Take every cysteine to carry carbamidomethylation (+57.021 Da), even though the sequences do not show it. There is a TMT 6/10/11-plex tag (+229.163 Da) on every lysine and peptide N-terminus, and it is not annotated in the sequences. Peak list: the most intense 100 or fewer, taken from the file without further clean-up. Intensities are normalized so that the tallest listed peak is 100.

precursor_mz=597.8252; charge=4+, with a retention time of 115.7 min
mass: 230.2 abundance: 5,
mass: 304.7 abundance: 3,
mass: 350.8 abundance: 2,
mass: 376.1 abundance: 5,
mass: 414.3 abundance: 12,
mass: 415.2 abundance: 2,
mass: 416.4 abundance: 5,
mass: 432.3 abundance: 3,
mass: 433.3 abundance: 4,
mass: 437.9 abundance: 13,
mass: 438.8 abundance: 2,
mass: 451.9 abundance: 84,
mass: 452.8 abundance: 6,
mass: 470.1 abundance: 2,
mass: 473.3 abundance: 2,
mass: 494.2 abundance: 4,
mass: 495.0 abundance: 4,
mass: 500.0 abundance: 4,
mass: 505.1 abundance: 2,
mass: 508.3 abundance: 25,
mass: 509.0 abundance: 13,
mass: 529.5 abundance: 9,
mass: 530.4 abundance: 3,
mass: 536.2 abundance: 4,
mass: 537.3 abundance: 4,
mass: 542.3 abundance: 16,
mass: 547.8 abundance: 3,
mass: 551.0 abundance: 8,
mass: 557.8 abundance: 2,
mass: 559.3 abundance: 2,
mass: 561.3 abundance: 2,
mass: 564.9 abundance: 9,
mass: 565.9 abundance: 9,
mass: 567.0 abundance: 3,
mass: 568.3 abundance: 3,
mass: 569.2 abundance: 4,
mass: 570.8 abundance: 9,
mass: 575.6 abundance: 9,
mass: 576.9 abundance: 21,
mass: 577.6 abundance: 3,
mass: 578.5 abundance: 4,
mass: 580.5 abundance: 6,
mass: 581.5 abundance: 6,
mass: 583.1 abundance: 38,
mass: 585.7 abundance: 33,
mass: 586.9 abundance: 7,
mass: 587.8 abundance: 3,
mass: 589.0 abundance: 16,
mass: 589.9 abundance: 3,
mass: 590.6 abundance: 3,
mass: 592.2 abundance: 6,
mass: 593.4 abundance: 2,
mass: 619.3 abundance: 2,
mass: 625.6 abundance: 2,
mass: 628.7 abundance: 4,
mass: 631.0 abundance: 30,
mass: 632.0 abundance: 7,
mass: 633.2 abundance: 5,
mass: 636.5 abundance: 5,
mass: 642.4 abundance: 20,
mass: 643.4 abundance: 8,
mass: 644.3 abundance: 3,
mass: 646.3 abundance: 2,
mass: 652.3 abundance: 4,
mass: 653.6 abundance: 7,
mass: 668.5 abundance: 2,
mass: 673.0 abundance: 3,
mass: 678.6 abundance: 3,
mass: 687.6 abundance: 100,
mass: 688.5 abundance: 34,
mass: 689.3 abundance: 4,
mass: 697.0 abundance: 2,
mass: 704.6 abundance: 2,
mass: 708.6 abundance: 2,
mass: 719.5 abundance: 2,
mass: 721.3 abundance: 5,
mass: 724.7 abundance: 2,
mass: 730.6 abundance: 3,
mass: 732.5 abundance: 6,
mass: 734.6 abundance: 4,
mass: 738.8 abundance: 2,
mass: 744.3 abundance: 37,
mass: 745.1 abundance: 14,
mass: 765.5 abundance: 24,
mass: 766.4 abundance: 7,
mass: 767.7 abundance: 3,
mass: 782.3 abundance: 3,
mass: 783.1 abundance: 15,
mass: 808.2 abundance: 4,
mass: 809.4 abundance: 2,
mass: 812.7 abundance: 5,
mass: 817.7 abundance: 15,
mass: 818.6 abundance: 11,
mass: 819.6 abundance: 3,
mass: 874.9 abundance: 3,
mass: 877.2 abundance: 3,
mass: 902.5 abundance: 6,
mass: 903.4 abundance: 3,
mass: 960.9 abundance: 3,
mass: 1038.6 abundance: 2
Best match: CFVEHILCTKPLPCR - 0.99
Monoisotopic mass: 2387.2682 Da
Mass error: +1.5 ppm
Share of listed intensity explained: 44%
Bond coverage: 7 of 14
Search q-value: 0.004
Species: Homo sapiens
Neutral mass: 2387.272 Da
Fragment ions: y(3) (432.3); b(5)²⁺ (451.9); b(6)²⁺ (508.3); b(2) (537.3); b(7)²⁺ (564.9); b(10)³⁺ (583.1); y(8)²⁺ (631.0); y(5) (642.4); y(5) isotope (643.4); y(9)²⁺ (687.6); y(10)²⁺ (744.3); b(4) (765.5); b(4) isotope (766.4); b(5) (902.5); b(5) isotope (903.4)

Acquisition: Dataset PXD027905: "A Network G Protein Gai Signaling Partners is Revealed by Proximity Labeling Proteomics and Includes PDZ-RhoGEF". The material is from Homo sapiens. The enzyme used for digestion was trypsin. MS instrument: Orbitrap Fusion | fragmentation: CID. Expect fragment mass errors of up to 0.5 m/z.